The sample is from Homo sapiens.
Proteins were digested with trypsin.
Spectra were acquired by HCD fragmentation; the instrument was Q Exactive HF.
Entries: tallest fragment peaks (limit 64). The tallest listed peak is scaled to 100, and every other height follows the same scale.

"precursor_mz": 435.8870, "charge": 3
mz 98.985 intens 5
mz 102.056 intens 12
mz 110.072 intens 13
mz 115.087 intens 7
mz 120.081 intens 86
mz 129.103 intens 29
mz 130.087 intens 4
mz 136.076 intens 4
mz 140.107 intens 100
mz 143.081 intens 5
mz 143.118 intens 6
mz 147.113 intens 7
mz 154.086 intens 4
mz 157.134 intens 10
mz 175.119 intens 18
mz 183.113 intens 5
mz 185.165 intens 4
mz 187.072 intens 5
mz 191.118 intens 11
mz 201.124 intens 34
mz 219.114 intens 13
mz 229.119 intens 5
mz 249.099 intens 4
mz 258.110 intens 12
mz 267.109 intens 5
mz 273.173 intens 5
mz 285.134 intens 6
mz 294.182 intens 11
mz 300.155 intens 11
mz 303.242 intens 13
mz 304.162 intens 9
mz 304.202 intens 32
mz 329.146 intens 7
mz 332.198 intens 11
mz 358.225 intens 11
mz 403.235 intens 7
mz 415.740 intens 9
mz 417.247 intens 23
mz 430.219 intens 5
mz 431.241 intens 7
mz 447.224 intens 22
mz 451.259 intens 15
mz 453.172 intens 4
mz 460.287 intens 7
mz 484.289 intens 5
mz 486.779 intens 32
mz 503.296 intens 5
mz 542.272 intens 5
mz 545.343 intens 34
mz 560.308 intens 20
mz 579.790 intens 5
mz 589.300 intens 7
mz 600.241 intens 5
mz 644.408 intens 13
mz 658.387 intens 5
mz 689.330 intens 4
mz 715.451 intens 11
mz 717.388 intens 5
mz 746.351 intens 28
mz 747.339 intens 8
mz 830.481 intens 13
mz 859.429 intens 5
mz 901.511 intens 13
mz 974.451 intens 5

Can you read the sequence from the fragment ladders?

The precursor is at m/z 435.8870, its charge is 3+, and its neutral mass is 1304.639 Da.

With water plus a proton (19.018) as the starting point, the y ladder from the C-terminus reads:
y1 147.113: +128.095 = K
y2 294.182: +147.069 = F
y3 431.241: +137.059 = H
y5 689.330: +258.089 = a gap consistent with E + E
y6 746.351: +57.021 = G
y7 859.429: +113.078 = L/I
y8 974.451: +115.022 = D
Delta (MH+ - last y): 331.20 = an unassigned stretch

Beginning at a proton (1.007), read the b ions from the N-terminus:
b ion 332.198: +331.191 = an unassigned stretch
b ion 447.224: +115.026 = D
b ion 560.308: +113.084 = L/I

The steps fix [331.191 Da]DLG[258.089 Da]HFK, where a mass stands for residues that they leave open. L stands for leucine or isoleucine, which have the same mass.

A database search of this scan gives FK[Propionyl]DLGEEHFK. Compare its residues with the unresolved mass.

331.191: FK[Propionyl], 331.190 by calculation
258.089: EE, 258.085 by calculation
Whole peptide: calculated 1304.640 Da, measured 1304.639.

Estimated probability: 90%
Peak identities: 147.113 is y1 | 294.182 is y2 | 431.241 is y3 | 689.330 is y5 | 746.351 is y6 | 859.429 is y7 | 430.219 is y7 2+ | 974.451 is y8 | 579.790 is y9 2+ | 332.198 is b2 | 447.224 is b3 | 560.308 is b4 | 129.103 is y1-H2O | 130.087 is y1-NH3 | 542.272 is y4-H2O | 304.202 is a2 | 300.155 is internal LGE | 453.172 is internal GEEH | 102.056 is imm E | 110.072 is imm H | 120.081 is imm F